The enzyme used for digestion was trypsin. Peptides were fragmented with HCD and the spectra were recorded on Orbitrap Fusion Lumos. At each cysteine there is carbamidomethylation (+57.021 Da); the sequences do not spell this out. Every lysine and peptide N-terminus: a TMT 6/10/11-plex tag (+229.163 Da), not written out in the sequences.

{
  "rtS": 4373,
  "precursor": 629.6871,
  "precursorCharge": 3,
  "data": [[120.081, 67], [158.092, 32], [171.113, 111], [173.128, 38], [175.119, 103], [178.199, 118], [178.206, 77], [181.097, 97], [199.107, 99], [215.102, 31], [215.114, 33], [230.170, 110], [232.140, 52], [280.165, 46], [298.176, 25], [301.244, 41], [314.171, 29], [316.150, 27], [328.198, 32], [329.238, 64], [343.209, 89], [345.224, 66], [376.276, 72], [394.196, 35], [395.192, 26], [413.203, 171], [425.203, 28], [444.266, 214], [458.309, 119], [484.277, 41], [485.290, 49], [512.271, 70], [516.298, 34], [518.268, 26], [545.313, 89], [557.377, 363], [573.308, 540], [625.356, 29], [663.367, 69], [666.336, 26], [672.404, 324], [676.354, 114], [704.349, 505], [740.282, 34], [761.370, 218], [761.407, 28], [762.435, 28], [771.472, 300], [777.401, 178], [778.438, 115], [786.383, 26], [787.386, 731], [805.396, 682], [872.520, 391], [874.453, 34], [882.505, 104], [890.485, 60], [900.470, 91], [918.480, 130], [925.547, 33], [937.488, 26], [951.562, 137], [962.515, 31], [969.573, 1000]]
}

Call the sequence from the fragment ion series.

The precursor ion (m/z 629.6871, charge 3+) has a neutral mass of 1886.039 Da.

The y series is read from the C-terminus and starts from water plus a proton (19.018):
y1 175.119: +156.101 = R
y2 232.140: +57.021 = G
y3 345.224: +113.084 = L/I
y4 458.309: +113.085 = L/I
y5 557.377: +99.068 = V
y6 672.404: +115.027 = D
y7 771.472: +99.068 = V
y8 872.520: +101.048 = T
y9 969.573: +97.053 = P
From the end of the y ladder to the whole peptide (MH+): 917.47 = an unresolved gap

b-ion series, N-terminus onward, starting at 1.007 (a proton):
b1 329.238: +328.231 = V with the terminal +229.16
b2 444.266: +115.028 = D
b3 573.308: +129.042 = E
b4 704.349: +131.041 = M
b5 805.396: +101.047 = T
b6 918.480: +113.084 = L/I

Assigned peptide VDEMTIPTVDVILGR, theoretical mass 1886.039 Da. The masses do not tell L from I, so that choice is not read from the ladders.

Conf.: 0.99
Labelled peaks: y1 (175.119), y2 (232.140), y3 (345.224), y4 (458.309), y5 (557.377), y6 (672.404), y7 (771.472), y8 (872.520), y9 (969.573), y9++ (485.290), b1 (329.238), b2 (444.266), b3 (573.308), b4 (704.349), b5 (805.396), b6 (918.480), y1-NH3 (158.092), y2-NH3 (215.114), y3-NH3 (328.198), y9-H2O (951.562), b5-H2O (787.386), b6-H2O (900.470), a1 (301.244), a3 (545.313), a4 (676.354), a5 (777.401), a6 (890.485), internal-LG (171.113), internal-PT-H2O (181.097), internal-PT (199.107), internal-VD (215.102), internal-PTV-H2O (280.165), internal-PTV (298.176), internal-VDV (314.171), internal-TVD (316.150), internal-PTVD (413.203), internal-PTVDV (512.271), internal-PTVDVI (625.356), intact tag (230.170)